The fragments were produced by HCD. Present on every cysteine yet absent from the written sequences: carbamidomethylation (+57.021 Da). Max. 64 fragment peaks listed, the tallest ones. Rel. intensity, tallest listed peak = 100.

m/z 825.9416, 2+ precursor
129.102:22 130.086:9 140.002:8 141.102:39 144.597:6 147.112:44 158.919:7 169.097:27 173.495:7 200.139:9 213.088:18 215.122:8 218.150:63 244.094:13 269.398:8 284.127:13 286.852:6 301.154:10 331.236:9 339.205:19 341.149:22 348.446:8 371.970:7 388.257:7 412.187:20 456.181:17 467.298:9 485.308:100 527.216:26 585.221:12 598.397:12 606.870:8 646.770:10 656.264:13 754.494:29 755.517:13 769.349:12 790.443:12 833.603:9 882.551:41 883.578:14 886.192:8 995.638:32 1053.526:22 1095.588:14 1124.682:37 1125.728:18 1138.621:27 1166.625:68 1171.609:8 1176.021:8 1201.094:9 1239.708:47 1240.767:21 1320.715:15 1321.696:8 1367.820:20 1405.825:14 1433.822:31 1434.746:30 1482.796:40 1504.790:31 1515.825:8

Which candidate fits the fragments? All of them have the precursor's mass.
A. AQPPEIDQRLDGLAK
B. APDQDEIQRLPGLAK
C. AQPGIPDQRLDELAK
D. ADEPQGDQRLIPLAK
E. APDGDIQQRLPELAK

APDQDEIQRLPGLAK, candidate B. Per candidate, the matched b and y ions number 5 for A, 19 for B, 4 for C, 4 for D and 9 for E.

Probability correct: 0.99
What each peak is:
* 147.112 = y(1)+
* 218.150 = y(2)+
* 331.236 = y(3)+
* 388.257 = y(4)+
* 485.308 = y(5)+
* 598.397 = y(6)+
* 754.494 = y(7)+
* 882.551 = y(8)+
* 995.638 = y(9)+
* 1124.682 = y(10)+
* 1239.708 = y(11)+
* 1482.796 = y(13)+
* 169.097 = b(2)+
* 284.127 = b(3)+
* 412.187 = b(4)+
* 527.216 = b(5)+
* 656.264 = b(6)+
* 769.349 = b(7)+
* 1504.790 = b(14)+
* 129.102 = y(1)-H2O+
* 130.086 = y(1)-NH3+
* 200.139 = y(2)-H2O+
* 141.102 = a(2)+
* 213.088 = internal PD
* 244.094 = internal DQ
* 339.205 = internal PGLA
* 341.149 = internal PDQ
* 585.221 = internal PDQDE